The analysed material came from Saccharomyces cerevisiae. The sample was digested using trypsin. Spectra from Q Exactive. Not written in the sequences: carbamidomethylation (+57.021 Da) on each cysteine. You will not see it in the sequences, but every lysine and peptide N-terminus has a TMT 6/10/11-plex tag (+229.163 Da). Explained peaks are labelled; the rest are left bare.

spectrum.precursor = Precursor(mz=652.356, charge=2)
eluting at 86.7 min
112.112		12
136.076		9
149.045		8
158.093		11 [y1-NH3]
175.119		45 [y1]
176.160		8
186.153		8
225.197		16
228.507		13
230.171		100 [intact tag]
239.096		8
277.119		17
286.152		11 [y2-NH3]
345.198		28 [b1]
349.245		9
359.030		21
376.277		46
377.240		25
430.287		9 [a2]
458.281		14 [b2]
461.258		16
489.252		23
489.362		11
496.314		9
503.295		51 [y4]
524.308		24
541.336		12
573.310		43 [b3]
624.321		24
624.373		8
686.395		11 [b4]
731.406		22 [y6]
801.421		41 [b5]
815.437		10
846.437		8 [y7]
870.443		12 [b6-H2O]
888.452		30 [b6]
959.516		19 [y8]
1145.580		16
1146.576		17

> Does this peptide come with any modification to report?
Modifications to report: none.

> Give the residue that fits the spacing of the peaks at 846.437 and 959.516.
Observed difference: 113.079. Matching residue: leucine or isoleucine (L/I). Residue mass: 113.084.

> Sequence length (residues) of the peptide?
Number of residues: 9.

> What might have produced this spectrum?
DLDLDSLQR [almost certain, 99%]